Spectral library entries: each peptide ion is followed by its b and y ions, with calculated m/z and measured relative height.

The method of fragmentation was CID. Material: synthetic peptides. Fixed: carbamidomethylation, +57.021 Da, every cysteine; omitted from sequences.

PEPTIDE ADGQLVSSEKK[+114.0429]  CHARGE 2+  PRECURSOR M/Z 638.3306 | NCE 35
187.071  1 = b2
244.093  7 = b3
261.156  12 = y1
372.151  5 = b4
389.251  11 = y2
396.217  1 = y6^2
452.759  3 = y7^2
485.235  13 = b5
508.256  3 = b10^2
516.788  5 = y8^2
518.293  7 = y3
545.299  24 = y9^2
584.304  32 = b6
602.812  5 = y10^2
605.325  38 = y4
671.336  4 = b7
692.357  100 = y5
758.368  2 = b8
791.426  52 = y6
887.411  4 = b9
904.510  22 = y7
1015.505  9 = b10
1032.568  1 = y8

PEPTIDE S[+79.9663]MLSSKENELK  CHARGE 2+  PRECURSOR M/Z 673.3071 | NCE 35
260.197  44 = y2
299.046  11 = b2
316.666  6 = y5^2
380.714  3 = y6^2
389.239  5 = y3
412.130  28 = b3
422.170  7 = b7^2
424.230  4 = y7^2
467.746  23 = y8^2
479.191  3 = b8^2
499.162  15 = b4
503.282  29 = y4
524.288  61 = y9^2
543.712  11 = b9^2
586.194  7 = b5
589.808  59 = y10^2
600.254  4 = b10^2
632.325  28 = y5
760.420  18 = y6
843.332  10 = b7
847.452  34 = y7
934.484  100 = y8
957.375  7 = b8
1047.568  6 = y9
1086.417  38 = b9
1199.501  11 = b10

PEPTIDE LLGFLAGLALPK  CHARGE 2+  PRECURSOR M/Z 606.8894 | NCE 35
227.175  21 = b2
244.166  34 = y2
284.197  8 = b3
357.250  50 = y3
391.760  2 = y8^2
428.287  13 = y4
431.265  26 = b4
465.295  4 = y9^2
493.805  8 = y10^2
541.371  20 = y5
544.349  38 = b5
550.347  26 = y11^2
598.392  76 = y6
615.386  14 = b6
669.429  68 = y7
672.408  8 = b7
782.513  58 = y8
785.492  15 = b8
856.529  52 = b9
929.582  8 = y9
969.613  69 = b10
986.603  100 = y10
1066.666  3 = b11
1099.687  3 = y11

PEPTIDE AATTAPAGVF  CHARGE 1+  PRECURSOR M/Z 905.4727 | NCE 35
416.214  5 = b5
490.266  100 = y5
513.267  2 = b6
561.303  12 = y6
584.304  5 = b7
641.325  8 = b8
662.351  12 = y7
740.394  91 = b9
763.398  10 = y8
834.436  3 = y9

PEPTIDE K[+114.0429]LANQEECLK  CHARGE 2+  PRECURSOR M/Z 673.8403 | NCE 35
260.197  3 = y2
339.660  3 = y5^2
356.229  20 = b2
399.709  2 = b6^2
403.689  1 = y6^2
420.228  13 = y3
427.266  24 = b3
541.309  5 = b4
549.270  15 = y4
678.313  3 = y5
798.410  8 = b6
806.371  13 = y6
920.414  43 = y7
927.453  8 = b7
991.451  100 = y8
1087.484  5 = b8
1104.535  7 = y9
1200.568  10 = b9

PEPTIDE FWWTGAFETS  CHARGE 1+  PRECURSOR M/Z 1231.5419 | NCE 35
483.209  1 = y4
520.234  2 = b3
611.267  2 = y6
621.282  3 = b4
678.303  6 = b5
712.315  16 = y7
749.341  26 = b6
896.409  30 = b7
898.394  30 = y8
1025.452  57 = b8
1084.473  2 = y9
1126.499  100 = b9

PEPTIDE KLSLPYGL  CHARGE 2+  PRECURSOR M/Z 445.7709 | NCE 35
132.102  7 = y1
189.123  42 = y2
242.186  24 = b2
329.218  15 = b3
352.187  20 = y3
380.224  29 = b7^2
449.239  3 = y4
539.355  12 = b5
562.324  21 = y5
649.356  19 = y6
702.419  100 = b6
759.440  71 = b7
762.440  1 = y7

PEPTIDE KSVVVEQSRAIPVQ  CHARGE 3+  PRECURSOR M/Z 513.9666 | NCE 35
147.076  2 = y1
343.198  29 = y3
456.282  1 = y4
542.809  2 = b10^2
599.351  72 = b11^2
647.878  3 = b12^2
697.412  100 = b13^2

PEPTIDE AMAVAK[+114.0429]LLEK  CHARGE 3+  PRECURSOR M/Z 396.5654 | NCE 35
147.113  2 = y1
203.085  9 = b2
274.122  2 = b3
276.155  3 = y2
343.686  1 = b6^2
373.190  6 = b4
389.239  3 = y3
408.253  10 = y6^2
444.228  2 = b5
457.787  7 = y7^2
493.306  100 = y8^2
502.324  8 = y4
558.826  6 = y9^2
815.499  3 = y6

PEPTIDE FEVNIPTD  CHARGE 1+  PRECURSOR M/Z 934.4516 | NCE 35
277.118  3 = b2
332.145  5 = y3
376.187  8 = b3
445.229  2 = y4
490.230  6 = b4
559.272  1 = y5
603.314  100 = b5
658.341  1 = y6
801.414  4 = b7

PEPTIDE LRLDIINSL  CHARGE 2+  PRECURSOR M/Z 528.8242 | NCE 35
219.134  26 = y2
270.192  10 = b2
333.177  30 = y3
362.739  2 = b6^2
383.277  4 = b3
419.761  10 = b7^2
446.261  20 = y4
463.277  100 = b8^2
498.303  9 = b4
559.345  3 = y5
611.388  52 = b5
724.472  100 = b6
787.456  5 = y7
838.515  58 = b7
925.547  18 = b8
943.557  1 = y8

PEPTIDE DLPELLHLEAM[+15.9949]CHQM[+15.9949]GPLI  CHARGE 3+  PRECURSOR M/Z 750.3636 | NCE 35
342.239  2 = y3
399.260  4 = y4
546.296  1 = y5
595.262  1 = y10^2
659.783  5 = y11^2
674.354  7 = y6
719.839  3 = b12^2
788.368  2 = b13^2
841.397  2 = y14^2
852.398  8 = b14^2
925.915  32 = b15^2
931.525  2 = b8
954.426  56 = b16^2
1002.952  21 = b17^2
1010.986  11 = y17^2
1059.495  100 = b18^2
1060.567  52 = b9

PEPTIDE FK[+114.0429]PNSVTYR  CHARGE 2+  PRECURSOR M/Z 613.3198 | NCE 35
390.214  27 = b2
439.230  2 = y3
539.786  3 = y8^2
625.330  1 = y5
836.426  100 = y7